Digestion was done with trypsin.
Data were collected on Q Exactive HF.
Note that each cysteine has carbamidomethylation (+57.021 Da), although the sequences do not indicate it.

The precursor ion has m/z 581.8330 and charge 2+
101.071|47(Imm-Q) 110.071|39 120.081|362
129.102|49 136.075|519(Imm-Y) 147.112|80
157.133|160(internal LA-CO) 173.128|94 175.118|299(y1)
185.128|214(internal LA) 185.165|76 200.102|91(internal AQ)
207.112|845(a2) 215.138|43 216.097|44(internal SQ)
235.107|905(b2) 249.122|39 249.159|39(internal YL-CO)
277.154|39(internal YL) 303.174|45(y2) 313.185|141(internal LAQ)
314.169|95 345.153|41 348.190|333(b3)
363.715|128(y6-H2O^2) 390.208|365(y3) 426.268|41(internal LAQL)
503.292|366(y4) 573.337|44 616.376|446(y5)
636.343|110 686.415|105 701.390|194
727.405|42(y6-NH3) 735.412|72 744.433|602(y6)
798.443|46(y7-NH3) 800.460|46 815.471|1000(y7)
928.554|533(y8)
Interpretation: AYLAQLISQR
Match probability: 0.99
PTMs: none; Chemical formula: C52H87N15O15; Monoisotopic mass: 1161.6506 Da; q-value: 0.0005; Order taken from the database: A1-Y2